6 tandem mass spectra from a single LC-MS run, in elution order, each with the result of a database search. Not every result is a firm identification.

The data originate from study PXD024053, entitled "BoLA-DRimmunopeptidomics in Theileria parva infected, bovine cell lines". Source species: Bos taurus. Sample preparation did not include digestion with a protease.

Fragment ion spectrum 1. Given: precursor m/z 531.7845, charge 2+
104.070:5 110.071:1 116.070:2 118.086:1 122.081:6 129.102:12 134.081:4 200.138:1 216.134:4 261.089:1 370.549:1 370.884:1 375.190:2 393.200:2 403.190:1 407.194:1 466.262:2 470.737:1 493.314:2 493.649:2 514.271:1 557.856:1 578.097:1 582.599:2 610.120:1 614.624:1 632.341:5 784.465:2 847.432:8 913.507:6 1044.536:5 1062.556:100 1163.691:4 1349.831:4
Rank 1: SKSQPKKEM
How sure: very likely
Calculated monoisotopic mass: 1061.5539 Da | Precursor error: +0.5 ppm | Backbone bonds with an ion: 5 of 8
Assigned peaks: 216.134 b_2 | 261.089 y_2-18 | 407.194 y_3 | 632.341 y_5 | 784.465 b_7 | 847.432 y_7 | 913.507 b_8 | 1062.556 precursor

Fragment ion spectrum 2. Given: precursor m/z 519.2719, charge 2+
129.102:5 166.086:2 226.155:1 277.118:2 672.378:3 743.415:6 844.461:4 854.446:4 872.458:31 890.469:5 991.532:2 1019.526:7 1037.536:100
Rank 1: GKRKSDAEF
How sure: very likely
Calculated monoisotopic mass: 1036.5302 Da | Precursor error: -0.9 ppm | Backbone bonds with an ion: 3 of 8
Assigned peaks: 166.086 y_1 | 277.118 y_2-18 | 672.378 b_6 | 743.415 b_7 | 844.461 a_8 | 854.446 b_8-18 | 872.458 b_8 | 1037.536 precursor

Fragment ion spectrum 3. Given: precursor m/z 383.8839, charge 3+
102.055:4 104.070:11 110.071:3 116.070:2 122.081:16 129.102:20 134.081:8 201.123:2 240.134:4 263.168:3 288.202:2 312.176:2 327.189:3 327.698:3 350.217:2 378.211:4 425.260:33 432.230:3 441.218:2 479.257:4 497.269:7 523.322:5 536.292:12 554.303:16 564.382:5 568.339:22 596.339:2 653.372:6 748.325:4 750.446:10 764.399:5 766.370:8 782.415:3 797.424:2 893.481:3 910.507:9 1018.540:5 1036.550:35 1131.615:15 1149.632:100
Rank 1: [Gln->pyro-Glu]-QKKEVEHRL
How sure: near certain
Calculated monoisotopic mass: 1148.6302 Da | Precursor error: -0.3 ppm | Backbone bonds with an ion: 7 of 8
Assigned peaks: 102.055 immonium E | 110.071 immonium H | 240.134 b_2 | 288.202 y_2 | 327.189 y_5^2 | 350.217 b_3-18 | 378.211 precursor-17^3 | 425.260 y_3 | 479.257 b_4-18 | 497.269 b_4 | 536.292 y_4-18 | 554.303 y_4 | 596.339 b_5 | 653.372 y_5 | 764.399 y_6-18 | 782.415 y_6 | 893.481 y_7-17 | 910.507 y_7 | 1018.540 b_8 | 1149.632 precursor

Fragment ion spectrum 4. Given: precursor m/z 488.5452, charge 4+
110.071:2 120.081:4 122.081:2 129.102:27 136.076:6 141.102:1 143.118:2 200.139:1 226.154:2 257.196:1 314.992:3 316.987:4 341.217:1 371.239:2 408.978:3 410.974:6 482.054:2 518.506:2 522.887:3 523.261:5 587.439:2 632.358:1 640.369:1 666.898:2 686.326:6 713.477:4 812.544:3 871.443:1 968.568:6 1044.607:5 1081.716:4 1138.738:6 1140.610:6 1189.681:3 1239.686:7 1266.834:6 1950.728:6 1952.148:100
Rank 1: unidentified

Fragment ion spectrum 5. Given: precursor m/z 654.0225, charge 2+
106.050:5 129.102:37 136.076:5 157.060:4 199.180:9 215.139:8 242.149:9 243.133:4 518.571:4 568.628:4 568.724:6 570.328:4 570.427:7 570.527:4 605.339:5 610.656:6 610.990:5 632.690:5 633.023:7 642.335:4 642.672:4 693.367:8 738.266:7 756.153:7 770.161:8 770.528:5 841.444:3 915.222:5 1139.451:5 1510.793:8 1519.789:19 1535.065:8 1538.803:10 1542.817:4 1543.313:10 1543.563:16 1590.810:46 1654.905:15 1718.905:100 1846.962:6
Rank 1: no confident match

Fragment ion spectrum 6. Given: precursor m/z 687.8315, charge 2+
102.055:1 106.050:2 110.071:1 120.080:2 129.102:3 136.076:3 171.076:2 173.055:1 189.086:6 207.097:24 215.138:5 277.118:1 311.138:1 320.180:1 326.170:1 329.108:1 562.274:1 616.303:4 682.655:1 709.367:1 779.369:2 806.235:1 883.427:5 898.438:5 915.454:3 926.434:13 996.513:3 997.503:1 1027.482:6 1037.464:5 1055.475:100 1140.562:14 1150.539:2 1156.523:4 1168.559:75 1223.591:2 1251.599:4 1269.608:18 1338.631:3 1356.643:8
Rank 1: GDSSIRYFEITS
How sure: near certain
Calculated monoisotopic mass: 1373.6463 Da | Precursor error: +1.6 ppm | Backbone bonds with an ion: 8 of 11
Assigned peaks: 102.055 immonium E | 106.050 y_1 | 120.080 immonium F | 136.076 immonium Y | 173.055 b_2 | 189.086 y_2-18 | 207.097 y_2 | 215.138 int. IT | 277.118 int. FE | 311.138 int. YF | 320.180 y_3 | 329.108 b_4-18 | 616.303 b_6 | 779.369 b_7 | 898.438 a_8 | 915.454 y_7 | 926.434 b_8 | 1027.482 a_9 | 1037.464 b_9-18 | 1055.475 b_9 | 1140.562 a_10 | 1150.539 b_10-18 | 1168.559 b_10 | 1251.599 b_11-18 | 1269.608 b_11